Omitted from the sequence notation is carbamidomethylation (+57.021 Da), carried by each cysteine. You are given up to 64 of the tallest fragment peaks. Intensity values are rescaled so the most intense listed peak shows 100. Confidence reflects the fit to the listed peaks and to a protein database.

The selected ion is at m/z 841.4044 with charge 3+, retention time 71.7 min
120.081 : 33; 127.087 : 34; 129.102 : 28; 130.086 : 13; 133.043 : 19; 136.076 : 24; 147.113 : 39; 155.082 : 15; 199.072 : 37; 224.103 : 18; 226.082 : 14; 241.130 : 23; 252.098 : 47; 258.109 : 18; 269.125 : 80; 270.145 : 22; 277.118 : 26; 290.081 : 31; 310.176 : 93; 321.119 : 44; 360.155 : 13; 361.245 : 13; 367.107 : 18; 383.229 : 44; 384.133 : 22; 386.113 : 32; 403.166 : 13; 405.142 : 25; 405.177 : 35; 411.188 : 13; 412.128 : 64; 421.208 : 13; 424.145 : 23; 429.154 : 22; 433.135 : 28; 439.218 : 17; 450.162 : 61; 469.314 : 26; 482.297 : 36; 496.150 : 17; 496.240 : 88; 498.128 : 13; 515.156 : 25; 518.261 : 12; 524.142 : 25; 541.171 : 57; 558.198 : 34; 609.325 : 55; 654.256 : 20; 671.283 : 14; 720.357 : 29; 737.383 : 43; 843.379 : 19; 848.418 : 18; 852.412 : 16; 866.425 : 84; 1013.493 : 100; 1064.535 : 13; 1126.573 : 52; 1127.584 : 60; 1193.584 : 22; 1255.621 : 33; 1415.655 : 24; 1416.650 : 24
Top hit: [+42.0106]-EPQNLIKQNCELFEQLGEYK
Confidence: 90%
Next best: none
PTMs: acetylation on the N-terminus; Precursor mass error: -9.7 ppm; Taxon: Homo sapiens; Stretches of unproven order: E1-I6, K7-N9, E14-Q15
Fragment ions:
m/z 147.11: y1
m/z 310.18: y2
m/z 439.22: y3
m/z 496.24: y4
m/z 609.33: y5
m/z 866.43: y7
m/z 1013.49: y8
m/z 1126.57: y9
m/z 1255.62: y10
m/z 1415.66: y11
m/z 737.38: b6
m/z 129.10: y1-H2O
m/z 130.09: y1-NH3
m/z 421.21: y3-H2O
m/z 848.42: y7-H2O
m/z 720.36: b6-NH3
m/z 403.17: int. CEL
m/z 405.18: int. FEQ
m/z 469.31: int. NLIK
m/z 518.26: int. LFEQ
m/z 120.08: F immonium
m/z 133.04: C(cam) immonium
m/z 136.08: Y immonium
m/z 1127.58: y9 isotope
m/z 1416.65: y11 isotope

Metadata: Biological source: Homo sapiens. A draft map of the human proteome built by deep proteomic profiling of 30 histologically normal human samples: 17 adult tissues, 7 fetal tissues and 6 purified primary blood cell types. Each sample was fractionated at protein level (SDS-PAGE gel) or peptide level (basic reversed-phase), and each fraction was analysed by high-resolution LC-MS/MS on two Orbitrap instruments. Ion dissociation was performed by HCD.